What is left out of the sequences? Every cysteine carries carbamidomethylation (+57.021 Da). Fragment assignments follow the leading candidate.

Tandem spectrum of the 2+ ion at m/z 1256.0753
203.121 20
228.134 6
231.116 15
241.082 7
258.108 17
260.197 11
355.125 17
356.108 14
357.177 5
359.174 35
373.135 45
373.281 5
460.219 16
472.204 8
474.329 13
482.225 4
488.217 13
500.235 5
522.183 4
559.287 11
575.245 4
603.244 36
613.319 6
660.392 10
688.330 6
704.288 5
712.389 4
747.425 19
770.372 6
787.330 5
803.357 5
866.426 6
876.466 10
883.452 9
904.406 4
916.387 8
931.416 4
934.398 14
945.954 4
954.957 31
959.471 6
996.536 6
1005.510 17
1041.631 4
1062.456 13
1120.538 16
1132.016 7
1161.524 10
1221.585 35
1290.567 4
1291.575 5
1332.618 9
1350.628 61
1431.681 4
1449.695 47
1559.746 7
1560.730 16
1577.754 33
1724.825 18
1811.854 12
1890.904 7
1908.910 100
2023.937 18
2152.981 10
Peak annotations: y(17) at 1908.910; y(12) at 1350.628; y(13) at 1449.695; int QED at 373.135; b(5) at 603.244; y(11) at 1221.585; b(3) at 359.174; y(14) at 1577.754; y(17)++ at 954.957; a(2) at 203.121; y(7) at 747.425; y(15) at 1724.825; y(18) at 2023.937; y(9) at 1005.510; int QE at 258.108; int QED-H2O at 355.125; y(14)-NH3 at 1560.730; a(4) at 460.219; y(10) at 1120.538; b(2) at 231.116; b(8) at 934.398; b(4) at 488.217; y(4) at 474.329; b(9) at 1062.456; y(16) at 1811.854; y(2) at 260.197; int PSFQV at 559.287; y(19) at 2152.981; y(8) at 876.466; b(10) at 1161.524; y(6) at 660.392; y(12)-H2O at 1332.618; int VQED at 472.204; b(8)-H2O at 916.387; y(17)-H2O at 1890.904; y(14)-H2O at 1559.746; y(20)-H2O++ at 1132.016; int PSFQVE at 688.330; int VQ at 228.134; y(3) at 373.281; b(7) at 787.330; b(11) iso1 at 1291.575; int VQE at 357.177; y(17)-H2O++ at 945.954; b(11) at 1290.567; y(13)-H2O at 1431.681
Peptide: MVQEDPSFQVETDEESGETIIK
Assignment confidence: confident, 99%
Close rivals: none found
Chemical formula: C106H167N25O43S | Calculated monoisotopic mass: 2510.1370 Da | Precursor mass error: -0.4 ppm | Intensity explained: 89% | Bonds covered: 18 of 21 | Organism: Synechocystis sp.

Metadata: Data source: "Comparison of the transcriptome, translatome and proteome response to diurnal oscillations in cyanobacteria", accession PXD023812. The analysed material came from Synechocystis sp. PCC 6803 substr. GT-I. Recorded for this sample: strain: PCC 6803 substrain GT-I; material: cells; medium: BG-11; setting: turbidostat photobioreactor, artificial day-night light regime, 7% CO2. For digestion, trypsin was used. Acquisition: HCD on Q Exactive HF.